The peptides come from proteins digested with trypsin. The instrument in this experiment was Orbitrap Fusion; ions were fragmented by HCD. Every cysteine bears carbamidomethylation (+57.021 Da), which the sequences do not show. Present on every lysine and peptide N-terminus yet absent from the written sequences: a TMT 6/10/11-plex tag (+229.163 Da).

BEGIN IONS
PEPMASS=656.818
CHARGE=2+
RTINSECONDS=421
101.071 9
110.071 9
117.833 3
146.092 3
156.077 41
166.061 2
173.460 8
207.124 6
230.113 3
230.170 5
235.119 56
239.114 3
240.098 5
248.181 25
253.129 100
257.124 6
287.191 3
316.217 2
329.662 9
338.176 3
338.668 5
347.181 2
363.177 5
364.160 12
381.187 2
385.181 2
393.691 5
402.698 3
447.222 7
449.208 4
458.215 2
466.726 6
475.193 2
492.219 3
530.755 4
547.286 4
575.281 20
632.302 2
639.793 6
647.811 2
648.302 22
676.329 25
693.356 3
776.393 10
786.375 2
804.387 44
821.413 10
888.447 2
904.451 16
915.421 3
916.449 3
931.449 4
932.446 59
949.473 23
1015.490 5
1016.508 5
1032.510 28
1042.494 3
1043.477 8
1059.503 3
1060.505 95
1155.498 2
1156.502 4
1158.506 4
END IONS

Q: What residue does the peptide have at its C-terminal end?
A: Histidine, written H.

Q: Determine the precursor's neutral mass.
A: The neutral mass is 1311.621 Da, from (m/z − 1.00728) × 2.

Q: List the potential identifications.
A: GCQTQQQPH (near certain)

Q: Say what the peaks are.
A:
ion	m/z
Imm-Q	101.071
Imm-H	110.071
y1	156.077
int(QT)	230.113
cleaved tag	230.170
y2-H2O	235.119
y2	253.129
int(QQ)	257.124
b1	287.191
y3-H2O	363.177
y3-NH3	364.160
y3	381.187
int(QQQ)	385.181
b2	447.222
y4-NH3	492.219
a3	547.286
b3	575.281
parent-H2O^2	647.811
parent-NH3^2	648.302
b4	676.329
a5	776.393
b5-H2O	786.375
b5	804.387
a6	904.451
b6-NH3	915.421
b6	932.446
a7	1032.510
b7-H2O	1042.494
b7-NH3	1043.477
b7	1060.505

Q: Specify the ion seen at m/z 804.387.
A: You are looking at b5 at m/z 804.387, which corresponds to the first 5 residues (GCQTQ), charge 1+.

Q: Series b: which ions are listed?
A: b1, b2, b3, b4, b5, b6 and b7.

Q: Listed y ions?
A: y1, y2 and y3.

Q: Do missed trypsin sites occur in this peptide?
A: No site was missed.